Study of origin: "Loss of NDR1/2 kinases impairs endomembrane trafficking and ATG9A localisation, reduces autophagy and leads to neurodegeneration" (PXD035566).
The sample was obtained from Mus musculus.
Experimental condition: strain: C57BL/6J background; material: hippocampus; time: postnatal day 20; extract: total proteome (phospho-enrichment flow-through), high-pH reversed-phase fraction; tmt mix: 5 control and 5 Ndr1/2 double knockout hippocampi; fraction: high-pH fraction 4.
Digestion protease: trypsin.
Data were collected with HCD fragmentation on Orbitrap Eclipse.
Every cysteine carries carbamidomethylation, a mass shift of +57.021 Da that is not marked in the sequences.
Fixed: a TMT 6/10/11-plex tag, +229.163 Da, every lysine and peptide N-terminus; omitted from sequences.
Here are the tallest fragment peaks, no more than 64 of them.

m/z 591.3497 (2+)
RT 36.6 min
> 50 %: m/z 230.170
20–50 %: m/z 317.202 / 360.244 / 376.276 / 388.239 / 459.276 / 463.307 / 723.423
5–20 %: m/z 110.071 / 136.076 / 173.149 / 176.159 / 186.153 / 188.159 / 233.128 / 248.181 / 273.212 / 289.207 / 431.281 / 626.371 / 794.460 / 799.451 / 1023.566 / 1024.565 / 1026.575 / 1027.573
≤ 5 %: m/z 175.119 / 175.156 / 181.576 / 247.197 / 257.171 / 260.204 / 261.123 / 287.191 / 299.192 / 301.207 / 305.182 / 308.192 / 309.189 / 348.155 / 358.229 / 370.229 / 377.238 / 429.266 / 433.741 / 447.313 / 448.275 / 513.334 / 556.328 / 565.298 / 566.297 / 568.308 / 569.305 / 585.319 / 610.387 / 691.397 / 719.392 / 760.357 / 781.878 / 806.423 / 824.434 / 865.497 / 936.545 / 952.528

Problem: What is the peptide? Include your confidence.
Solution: SAAPYSK
Assignment confidence: 99%
Competing matches: -

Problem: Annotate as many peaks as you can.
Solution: 136.076 -> imm Y, 230.170 -> tag ion, 233.128 -> internal PY-CO, 261.123 -> internal PY, 289.207 -> a(1), 317.202 -> b(1), 348.155 -> internal PYS, 360.244 -> a(2), 370.229 -> b(2)-H2O, 376.276 -> y(1), 388.239 -> b(2), 431.281 -> a(3), 459.276 -> b(3), 463.307 -> y(2), 556.328 -> b(4), 626.371 -> y(3), 691.397 -> a(5), 719.392 -> b(5), 723.423 -> y(4), 794.460 -> y(5), 806.423 -> b(6), 865.497 -> y(6)

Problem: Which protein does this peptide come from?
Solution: Plexin-B1 (Plxnb1, Q8CJH3), residues 438 to 444; number of other genes with the same peptide: 1.

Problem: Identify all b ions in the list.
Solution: b1, b2, b3, b4, b5 and b6.

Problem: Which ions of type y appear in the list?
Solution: y1, y2, y3, y4, y5 and y6.